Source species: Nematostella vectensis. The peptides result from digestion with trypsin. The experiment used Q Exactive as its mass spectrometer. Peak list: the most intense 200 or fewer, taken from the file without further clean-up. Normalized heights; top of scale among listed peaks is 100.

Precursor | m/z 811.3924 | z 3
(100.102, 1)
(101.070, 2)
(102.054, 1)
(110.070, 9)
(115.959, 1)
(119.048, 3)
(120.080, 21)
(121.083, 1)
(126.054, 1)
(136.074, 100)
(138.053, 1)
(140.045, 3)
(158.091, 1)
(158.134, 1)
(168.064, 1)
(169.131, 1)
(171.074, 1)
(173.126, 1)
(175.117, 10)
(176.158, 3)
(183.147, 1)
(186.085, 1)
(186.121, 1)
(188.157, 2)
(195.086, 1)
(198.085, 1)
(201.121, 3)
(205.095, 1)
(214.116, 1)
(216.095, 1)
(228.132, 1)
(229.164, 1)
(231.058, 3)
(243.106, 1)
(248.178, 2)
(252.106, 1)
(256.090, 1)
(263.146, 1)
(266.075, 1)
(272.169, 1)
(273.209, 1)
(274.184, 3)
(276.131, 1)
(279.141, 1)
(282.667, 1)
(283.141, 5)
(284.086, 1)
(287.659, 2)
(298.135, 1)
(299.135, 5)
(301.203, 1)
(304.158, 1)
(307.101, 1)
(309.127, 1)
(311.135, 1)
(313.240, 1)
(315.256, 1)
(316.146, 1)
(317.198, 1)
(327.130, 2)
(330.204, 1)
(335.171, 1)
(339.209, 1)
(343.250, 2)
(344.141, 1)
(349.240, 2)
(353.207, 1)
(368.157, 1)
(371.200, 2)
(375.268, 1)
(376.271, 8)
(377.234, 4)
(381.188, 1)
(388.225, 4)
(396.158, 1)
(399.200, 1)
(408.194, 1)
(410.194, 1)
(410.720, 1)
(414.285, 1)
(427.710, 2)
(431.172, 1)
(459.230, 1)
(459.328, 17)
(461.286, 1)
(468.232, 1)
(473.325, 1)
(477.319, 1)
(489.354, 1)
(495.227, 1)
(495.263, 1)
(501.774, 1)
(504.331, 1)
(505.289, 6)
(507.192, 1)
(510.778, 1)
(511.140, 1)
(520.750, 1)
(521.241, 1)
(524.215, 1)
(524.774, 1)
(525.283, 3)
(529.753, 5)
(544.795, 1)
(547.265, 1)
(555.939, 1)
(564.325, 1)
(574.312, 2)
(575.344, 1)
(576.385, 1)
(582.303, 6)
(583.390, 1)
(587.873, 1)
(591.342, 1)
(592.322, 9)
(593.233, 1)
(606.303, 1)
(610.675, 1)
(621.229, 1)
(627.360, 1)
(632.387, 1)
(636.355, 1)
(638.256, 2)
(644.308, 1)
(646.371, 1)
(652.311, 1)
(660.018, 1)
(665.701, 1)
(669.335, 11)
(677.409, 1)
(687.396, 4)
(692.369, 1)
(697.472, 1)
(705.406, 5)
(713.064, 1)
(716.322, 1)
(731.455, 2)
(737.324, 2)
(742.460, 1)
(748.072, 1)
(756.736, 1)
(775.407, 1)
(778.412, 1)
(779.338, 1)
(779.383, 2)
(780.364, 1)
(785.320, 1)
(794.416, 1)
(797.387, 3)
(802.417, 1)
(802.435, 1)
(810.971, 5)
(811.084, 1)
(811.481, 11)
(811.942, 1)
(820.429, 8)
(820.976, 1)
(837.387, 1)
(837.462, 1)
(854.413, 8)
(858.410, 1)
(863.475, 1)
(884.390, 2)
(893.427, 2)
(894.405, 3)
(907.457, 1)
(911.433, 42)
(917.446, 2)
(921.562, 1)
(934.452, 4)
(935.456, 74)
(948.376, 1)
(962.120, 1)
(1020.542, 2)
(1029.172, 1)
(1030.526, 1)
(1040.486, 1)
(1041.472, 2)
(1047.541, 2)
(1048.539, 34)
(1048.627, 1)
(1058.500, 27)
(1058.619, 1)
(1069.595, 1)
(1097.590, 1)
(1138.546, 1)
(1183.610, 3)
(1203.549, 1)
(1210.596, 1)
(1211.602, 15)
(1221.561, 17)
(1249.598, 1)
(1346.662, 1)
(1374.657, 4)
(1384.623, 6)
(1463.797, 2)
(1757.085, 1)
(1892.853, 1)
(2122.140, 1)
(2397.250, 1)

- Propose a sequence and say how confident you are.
  (tmt)-FQSLDDIYYFGGQSGHNVR
Conf.: very high

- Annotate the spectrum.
  101.07 Q immonium, 110.07 H immonium, 120.08 F immonium, 121.08 F immonium isotope, 136.07 Y immonium, 158.09 y1-17, 173.13 int(SL-28), 175.12 y1, 186.09 int(GQ), 186.12 int(NV-28), 195.09 int(GH), 198.09 int(QS-18), 201.12 int(SL), 205.10 int(FG), 214.12 int(NV), 216.10 int(QS), 231.06 int(DD), 243.11 int(GGQ), 252.11 int(HN), 263.15 y4^2, 274.18 y2, 283.14 y5-17^2, 298.14 int(SLD-18), 299.14 int(YY-28), 309.13 int(GHN), 311.14 int(YF), 316.15 int(SLD), 327.13 int(YY), 335.17 y6^2, 344.14 int(LDD), 349.24 a1, 368.16 int(YFG), 371.20 y3-17, 377.23 b1, 388.23 y3, 396.16 int(SGHN), 399.20 y7^2, 408.19 int(GHNV), 427.71 y8^2, 431.17 int(SLDD), 505.29 b2, 520.75 y10-18^2, 521.24 y10-17^2, 525.28 y4, 529.75 y10^2, 564.33 a3, 574.31 b3-18, 582.30 y5, 592.32 b3, 652.31 y6-17, 669.34 y6, 677.41 a4, 687.40 b4-18, 705.41 b4, 779.38 y7-18, 780.36 y7-17, 797.39 y7, 802.42 b5-18, 820.43 b5, 837.39 y8-17, 854.41 y8, 893.43 y9-18, 894.41 y9-17, 907.46 a6, 911.43 y9, 917.45 b6-18, 935.46 b6, 1020.54 a7, 1030.53 b7-18, 1040.49 y10-18, 1041.47 y10-17, 1048.54 b7, 1058.50 y10, 1183.61 a8, 1203.55 y11-18, 1211.60 b8, 1221.56 y11, 1346.66 a9, 1374.66 b9, 1384.62 y12